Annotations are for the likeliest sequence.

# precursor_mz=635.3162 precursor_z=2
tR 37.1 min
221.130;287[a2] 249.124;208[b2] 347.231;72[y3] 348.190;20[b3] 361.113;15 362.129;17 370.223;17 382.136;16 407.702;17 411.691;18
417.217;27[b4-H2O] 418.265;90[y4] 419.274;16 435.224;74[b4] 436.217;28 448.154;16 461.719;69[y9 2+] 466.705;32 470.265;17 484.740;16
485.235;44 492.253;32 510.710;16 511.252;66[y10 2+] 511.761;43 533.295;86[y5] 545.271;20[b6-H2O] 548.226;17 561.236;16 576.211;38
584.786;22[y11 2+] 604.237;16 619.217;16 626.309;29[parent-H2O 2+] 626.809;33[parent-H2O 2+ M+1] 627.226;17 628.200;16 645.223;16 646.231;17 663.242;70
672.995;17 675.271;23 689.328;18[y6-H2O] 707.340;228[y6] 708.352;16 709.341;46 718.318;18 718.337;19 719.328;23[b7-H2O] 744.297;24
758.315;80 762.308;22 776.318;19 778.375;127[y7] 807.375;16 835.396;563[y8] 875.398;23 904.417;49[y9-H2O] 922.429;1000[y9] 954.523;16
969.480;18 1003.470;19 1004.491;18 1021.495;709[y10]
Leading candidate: TFVSGAC(+71.04)DASIK [confident, 99%]
PTMs: propionamide on C7
Chemical formula: C54H88N14O19S
Calculated mass: 1268.6071 Da
Precursor mass error: +8.5 ppm
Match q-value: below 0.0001
From protein: Guanine nucleotide-binding protein G(I)/G(S)/G(T) subunit beta-2 (GNB2, P62879)
Organism: Homo sapiens
Observed mass: 1268.618 Da
Residues the ladder does not order: S10-K12

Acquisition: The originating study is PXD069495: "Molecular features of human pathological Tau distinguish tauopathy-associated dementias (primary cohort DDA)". The sample derives from Homo sapiens. Sample conditions: material: cerebral cortex; clinical group: Alzheimer disease; extract: sarkosyl-insoluble fraction. Protein digestion was performed with trypsin. The measurements were made on timsTOF Pro.